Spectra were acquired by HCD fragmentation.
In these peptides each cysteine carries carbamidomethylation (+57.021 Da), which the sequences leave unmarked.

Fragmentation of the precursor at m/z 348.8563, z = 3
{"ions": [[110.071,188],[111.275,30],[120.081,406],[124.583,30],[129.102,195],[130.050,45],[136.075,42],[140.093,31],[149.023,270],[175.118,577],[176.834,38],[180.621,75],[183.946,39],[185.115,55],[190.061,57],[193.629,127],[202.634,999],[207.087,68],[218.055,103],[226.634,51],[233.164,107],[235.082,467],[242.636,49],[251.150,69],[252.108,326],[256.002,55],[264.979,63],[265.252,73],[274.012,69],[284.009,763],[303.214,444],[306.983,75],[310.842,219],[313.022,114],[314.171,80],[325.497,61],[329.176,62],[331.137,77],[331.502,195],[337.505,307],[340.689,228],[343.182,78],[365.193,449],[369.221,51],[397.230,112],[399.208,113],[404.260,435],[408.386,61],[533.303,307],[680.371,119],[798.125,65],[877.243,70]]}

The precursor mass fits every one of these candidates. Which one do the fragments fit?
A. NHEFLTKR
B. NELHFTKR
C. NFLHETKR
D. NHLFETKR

Answer: D

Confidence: 99%
Peak identities: 175.12 -> y1; 303.21 -> y2; 404.26 -> y3; 202.63 -> y3++; 533.30 -> y4; 680.37 -> y5; 340.69 -> y5++; 397.23 -> y6++; 310.84 -> y7+++; 252.11 -> b2; 365.19 -> b3; 193.63 -> y3-H2O++; 235.08 -> b2-NH3; 343.18 -> precursor-NH3+++; 251.15 -> HL internal; 110.07 -> H immonium; 120.08 -> F immonium